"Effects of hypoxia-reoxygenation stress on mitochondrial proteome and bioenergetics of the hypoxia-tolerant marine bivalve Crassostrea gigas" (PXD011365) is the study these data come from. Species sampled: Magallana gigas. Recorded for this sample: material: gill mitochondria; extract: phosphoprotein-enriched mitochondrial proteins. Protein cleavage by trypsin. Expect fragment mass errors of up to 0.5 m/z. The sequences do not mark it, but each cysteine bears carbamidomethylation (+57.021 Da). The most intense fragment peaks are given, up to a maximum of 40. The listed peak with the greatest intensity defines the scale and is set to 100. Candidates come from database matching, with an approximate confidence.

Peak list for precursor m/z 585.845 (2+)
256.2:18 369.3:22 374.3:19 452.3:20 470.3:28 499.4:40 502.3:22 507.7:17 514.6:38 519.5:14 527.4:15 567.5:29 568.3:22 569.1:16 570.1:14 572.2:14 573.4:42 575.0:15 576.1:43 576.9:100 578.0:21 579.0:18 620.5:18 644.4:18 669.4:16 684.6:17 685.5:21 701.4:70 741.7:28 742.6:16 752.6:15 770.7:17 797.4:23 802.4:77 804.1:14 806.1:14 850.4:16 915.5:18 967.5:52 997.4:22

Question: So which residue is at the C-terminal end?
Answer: Residue: lysine (K).

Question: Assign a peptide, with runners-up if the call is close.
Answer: AALITGAAQGLGK
Confidence: 0.99

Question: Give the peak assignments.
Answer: 374.3 is y4, 502.3 is y5, 573.4 is y6, 644.4 is y7, 701.4 is y8, 802.4 is y9, 915.5 is y10, 256.2 is b3, 369.3 is b4, 470.3 is b5, 527.4 is b6, 669.4 is b8, 797.4 is b9, 967.5 is b11, 452.3 is b5-H2O, 576.9 is parent-H2O++

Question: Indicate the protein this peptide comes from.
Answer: 15-hydroxyprostaglandin dehydrogenase [NAD(+)] (CGI_10015352, K1QLT1), residues 6 to 18; number of other genes with the same peptide: 1.

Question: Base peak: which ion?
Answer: It is parent-H2O++ at m/z 576.9: the whole peptide after loss of water.

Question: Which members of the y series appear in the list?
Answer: y4, y5, y6, y7, y8, y9 and y10.